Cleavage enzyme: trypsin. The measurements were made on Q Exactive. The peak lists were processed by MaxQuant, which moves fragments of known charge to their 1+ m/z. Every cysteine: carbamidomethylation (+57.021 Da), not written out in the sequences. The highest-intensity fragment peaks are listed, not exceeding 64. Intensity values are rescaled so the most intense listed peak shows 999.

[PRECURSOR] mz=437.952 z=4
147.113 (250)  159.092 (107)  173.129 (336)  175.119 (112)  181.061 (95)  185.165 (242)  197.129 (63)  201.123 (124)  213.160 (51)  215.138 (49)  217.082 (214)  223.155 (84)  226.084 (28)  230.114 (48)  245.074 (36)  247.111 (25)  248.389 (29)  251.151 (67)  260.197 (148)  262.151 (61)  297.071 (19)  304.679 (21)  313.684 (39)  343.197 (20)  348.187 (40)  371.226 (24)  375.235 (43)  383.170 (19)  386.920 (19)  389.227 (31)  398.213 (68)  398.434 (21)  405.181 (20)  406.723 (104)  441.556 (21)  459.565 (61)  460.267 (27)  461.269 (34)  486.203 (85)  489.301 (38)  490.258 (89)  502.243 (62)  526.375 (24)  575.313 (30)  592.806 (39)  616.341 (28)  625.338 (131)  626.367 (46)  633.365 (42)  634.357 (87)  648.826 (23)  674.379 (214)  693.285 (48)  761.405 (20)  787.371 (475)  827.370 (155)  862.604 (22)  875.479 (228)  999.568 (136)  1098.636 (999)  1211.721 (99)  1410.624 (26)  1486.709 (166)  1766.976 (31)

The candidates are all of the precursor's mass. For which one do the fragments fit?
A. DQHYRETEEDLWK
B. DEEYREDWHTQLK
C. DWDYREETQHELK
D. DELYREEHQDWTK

B
The counts of b and y ions that match are 1 for A, 9 for B, 2 for C and 3 for D.

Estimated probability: 99%
Fragment ions: y1 at 147.113; imm(W) at 159.092; a2 at 217.082; b2 at 245.074; y2 at 260.197; y5-H2O^2 at 304.679; y5^2 at 313.684; internal TQL at 343.197; y3-NH3 at 371.226; y6-NH3^2 at 398.213; y6^2 at 406.723; y4 at 489.301; y11^3 at 502.243; y5 at 626.367; b5 at 693.285; y11-H2O at 1486.709